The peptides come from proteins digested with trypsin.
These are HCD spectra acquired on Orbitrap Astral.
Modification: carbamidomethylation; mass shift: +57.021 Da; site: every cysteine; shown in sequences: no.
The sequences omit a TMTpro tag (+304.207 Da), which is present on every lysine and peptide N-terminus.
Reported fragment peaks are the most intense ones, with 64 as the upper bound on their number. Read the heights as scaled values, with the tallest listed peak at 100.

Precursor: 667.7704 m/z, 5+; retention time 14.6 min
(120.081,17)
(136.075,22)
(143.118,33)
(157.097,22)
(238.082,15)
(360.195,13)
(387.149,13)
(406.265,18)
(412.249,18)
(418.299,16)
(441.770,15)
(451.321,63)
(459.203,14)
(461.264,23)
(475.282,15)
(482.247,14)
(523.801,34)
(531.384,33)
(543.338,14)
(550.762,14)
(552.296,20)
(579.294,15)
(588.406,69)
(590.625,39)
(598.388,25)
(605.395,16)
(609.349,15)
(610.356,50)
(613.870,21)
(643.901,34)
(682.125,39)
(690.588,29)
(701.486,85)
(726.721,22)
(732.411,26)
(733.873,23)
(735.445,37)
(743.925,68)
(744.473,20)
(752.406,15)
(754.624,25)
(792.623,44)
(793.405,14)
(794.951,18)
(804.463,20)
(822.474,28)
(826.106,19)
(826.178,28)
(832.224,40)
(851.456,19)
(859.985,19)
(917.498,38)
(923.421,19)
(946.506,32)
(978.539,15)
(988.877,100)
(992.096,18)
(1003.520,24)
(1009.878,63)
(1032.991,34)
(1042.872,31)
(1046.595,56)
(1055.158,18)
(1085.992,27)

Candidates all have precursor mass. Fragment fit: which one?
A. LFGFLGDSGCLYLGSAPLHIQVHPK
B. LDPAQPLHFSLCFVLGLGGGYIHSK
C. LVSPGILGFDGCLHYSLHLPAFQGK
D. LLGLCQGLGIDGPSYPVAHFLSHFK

D, which is LLGLCQGLGIDGPSYPVAHFLSHFK. In terms of matched b and y ions, the counts are 2 for A, 2 for B, 3 for C and 13 for D.

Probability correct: 99%
Peak annotations: 120.081 is imm(F) | 136.075 is imm(Y) | 418.299 is b1 | 451.321 is y1 | 459.203 is int. GLCQ | 531.384 is b2 | 588.406 is b3 | 598.388 is y2 | 610.356 is y7 2+ | 701.486 is b4 | 735.445 is y3 | 743.925 is y10 2+ | 804.463 is y4-H2O | 822.474 is y4 | 859.985 is y12-H2O 2+ | 917.498 is y13 2+ | 1003.520 is y15 2+ | 1046.595 is b7